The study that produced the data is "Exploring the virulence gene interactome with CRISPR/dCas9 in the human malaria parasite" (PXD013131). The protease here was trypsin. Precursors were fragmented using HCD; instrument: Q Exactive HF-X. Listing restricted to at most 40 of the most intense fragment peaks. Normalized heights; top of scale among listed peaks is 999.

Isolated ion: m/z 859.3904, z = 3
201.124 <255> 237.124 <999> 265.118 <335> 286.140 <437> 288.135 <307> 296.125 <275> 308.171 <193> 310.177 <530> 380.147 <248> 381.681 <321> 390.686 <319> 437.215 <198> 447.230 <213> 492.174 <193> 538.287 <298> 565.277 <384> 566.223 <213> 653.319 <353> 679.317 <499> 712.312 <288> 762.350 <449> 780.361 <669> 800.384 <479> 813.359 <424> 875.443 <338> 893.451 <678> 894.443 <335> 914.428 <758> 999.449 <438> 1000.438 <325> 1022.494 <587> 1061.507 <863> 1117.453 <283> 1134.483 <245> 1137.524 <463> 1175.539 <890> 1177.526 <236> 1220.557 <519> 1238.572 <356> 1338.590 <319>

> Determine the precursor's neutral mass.
2575.149 Da = 3 × (m/z − 1.00728).

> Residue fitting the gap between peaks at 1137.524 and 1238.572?
Delta = 101.048; match: threonine (T) (residue mass 101.048).

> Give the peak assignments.
237.12 → internal TY-CO
265.12 → internal TY
308.17 → b(3)
310.18 → y(2)
380.15 → internal DTY
381.68 → b(7)-H2O²⁺
390.69 → b(7)²⁺
437.22 → b(4)
447.23 → b(8)²⁺
492.17 → internal NFDD
538.29 → y(4)
565.28 → b(5)
653.32 → y(5)
679.32 → b(6)
762.35 → b(7)-H2O
780.36 → b(7)
800.38 → y(6)
875.44 → b(8)-H2O
893.45 → b(8)
914.43 → y(7)
1022.49 → b(9)
1061.51 → y(8)
1137.52 → b(10)
1175.54 → y(9)
1220.56 → b(11)-H2O
1238.57 → b(11)
1338.59 → y(10)

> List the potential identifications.
HGLEQNTLEDTYNFNFDDIYK - 99%